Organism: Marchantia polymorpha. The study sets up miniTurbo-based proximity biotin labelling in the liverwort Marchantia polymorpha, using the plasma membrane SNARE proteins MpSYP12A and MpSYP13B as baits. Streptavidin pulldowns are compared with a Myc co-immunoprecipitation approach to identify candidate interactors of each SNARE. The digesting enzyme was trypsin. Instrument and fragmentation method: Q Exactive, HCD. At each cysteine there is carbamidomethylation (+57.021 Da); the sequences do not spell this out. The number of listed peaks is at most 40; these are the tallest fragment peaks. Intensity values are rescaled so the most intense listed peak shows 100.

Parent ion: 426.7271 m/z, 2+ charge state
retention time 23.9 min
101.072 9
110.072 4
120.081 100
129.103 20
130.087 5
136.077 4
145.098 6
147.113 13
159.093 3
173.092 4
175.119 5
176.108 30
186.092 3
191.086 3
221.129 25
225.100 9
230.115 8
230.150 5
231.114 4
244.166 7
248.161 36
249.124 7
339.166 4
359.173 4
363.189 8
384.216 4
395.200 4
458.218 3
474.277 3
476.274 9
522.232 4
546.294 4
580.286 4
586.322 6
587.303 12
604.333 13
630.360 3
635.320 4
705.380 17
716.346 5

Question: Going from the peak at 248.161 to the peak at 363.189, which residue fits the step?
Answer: They sit 115.028 apart, and that matches aspartate (D) (residue mass 115.027).

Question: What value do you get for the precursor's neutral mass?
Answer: It comes to 851.440 Da, via (m/z − 1.00728) × 2.

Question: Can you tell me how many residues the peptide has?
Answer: Its length is 7 residues.

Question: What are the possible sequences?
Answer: FTQLDTK
Probability correct: 0.99
Alternatives: none in contention

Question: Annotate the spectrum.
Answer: 101.072 -> immonium Q, 120.081 -> immonium F, 129.103 -> y1-H2O, 130.087 -> y1-NH3, 147.113 -> y1, 221.129 -> a2, 230.115 -> internal TQ, 230.150 -> y2-H2O, 231.114 -> b2-H2O, 248.161 -> y2, 249.124 -> b2, 359.173 -> b3-H2O, 363.189 -> y3, 476.274 -> y4, 586.322 -> y5-H2O, 587.303 -> y5-NH3, 604.333 -> y5, 705.380 -> y6

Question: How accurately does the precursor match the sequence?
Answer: The expected m/z is 426.7267, making the error +0.9 ppm.

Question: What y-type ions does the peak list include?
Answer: y1, y2, y3, y4, y5 and y6.

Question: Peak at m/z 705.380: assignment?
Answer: What appears at m/z 705.380 is y6, namely the last 6 residues (TQLDTK), charge 1+.